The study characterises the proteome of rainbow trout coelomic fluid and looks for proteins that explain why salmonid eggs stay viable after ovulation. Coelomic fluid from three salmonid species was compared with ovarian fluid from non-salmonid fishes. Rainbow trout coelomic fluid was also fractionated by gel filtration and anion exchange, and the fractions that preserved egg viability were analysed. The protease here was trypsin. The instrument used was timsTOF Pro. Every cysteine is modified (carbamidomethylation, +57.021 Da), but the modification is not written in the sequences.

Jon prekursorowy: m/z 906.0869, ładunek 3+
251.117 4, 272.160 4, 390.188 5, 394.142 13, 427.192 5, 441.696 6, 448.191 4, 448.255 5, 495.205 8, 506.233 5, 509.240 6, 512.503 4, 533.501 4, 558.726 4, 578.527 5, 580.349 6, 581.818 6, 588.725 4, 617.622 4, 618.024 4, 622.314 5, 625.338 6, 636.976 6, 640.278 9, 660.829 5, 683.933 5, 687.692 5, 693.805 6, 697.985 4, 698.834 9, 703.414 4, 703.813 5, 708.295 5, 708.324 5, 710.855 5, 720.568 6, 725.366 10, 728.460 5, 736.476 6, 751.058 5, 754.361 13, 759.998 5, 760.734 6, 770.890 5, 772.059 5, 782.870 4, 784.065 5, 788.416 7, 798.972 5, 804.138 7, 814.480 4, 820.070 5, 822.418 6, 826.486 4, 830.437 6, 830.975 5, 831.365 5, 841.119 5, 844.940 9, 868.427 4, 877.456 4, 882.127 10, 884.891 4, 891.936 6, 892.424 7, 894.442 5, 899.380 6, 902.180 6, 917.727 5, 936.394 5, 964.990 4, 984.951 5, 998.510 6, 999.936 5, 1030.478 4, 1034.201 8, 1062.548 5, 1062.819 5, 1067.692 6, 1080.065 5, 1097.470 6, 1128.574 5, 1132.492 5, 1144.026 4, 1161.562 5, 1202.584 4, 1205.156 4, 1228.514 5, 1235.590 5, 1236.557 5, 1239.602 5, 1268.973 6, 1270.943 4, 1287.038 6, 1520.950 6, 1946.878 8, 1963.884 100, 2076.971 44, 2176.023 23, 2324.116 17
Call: MDFFVLPVFNIDGYEHTWTNDR 60%
Measured neutral mass: 2715.239 Da
Ions assigned: 1963.884 [y16] | 2076.971 [y17] | 2176.023 [y18] | 1235.590 [y20^2] | 394.142 [b3] | 640.278 [b5] | 1030.478 [y17-17^2] | 509.240 [int(DFFV)]